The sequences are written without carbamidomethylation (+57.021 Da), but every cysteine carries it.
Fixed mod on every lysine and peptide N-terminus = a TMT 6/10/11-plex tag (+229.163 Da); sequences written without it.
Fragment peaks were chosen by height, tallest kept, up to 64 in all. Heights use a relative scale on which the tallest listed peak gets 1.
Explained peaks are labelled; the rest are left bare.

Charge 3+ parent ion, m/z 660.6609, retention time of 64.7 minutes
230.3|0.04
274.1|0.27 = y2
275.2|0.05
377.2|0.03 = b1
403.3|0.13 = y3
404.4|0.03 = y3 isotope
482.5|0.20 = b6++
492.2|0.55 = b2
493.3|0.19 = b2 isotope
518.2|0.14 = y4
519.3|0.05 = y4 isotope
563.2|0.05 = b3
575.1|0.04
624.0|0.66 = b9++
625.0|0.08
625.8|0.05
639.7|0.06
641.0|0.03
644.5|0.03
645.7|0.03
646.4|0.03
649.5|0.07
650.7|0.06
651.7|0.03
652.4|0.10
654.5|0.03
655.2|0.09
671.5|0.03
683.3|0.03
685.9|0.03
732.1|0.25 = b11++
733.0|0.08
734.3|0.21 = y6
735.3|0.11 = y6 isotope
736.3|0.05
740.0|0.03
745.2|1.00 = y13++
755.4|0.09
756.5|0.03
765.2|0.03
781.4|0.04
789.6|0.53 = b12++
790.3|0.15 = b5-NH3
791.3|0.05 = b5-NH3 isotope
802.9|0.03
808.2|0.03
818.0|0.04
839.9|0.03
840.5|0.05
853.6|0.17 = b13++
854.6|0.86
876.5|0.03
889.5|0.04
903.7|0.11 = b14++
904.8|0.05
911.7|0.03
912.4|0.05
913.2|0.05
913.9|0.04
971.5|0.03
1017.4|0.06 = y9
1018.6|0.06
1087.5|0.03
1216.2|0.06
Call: FDAPFRPADTDDEVR (confident)
Elemental formula: C84[13C]4H131N22[15N]O29 | Error: +1.1 ppm | Backbone bonds with an ion: 9 of 14 | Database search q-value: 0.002 | Protein match: Metabotropic glutamate receptor 2 (Grm2, Q14BI2) | Location: 428-442 | Protein's organism: Mus musculus | Precursor neutral mass: 1978.961 Da | Residues whose order the peaks leave open: P4-R6, P7-D9, T10-D11

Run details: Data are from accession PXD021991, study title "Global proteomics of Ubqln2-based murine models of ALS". The study covers Homo sapiens and Mus musculus. Experimental condition: material: hippocampus; tmt channels: Ubqln2 knockout and wild type littermates mixed; method: TMT10-plex SPS-MS3, Orbitrap Fusion; fraction: 2. Digestion of the proteins employed trypsin. Fragment ions were generated by CID. Low-resolution MS/MS; allow 0.5 m/z on fragment masses.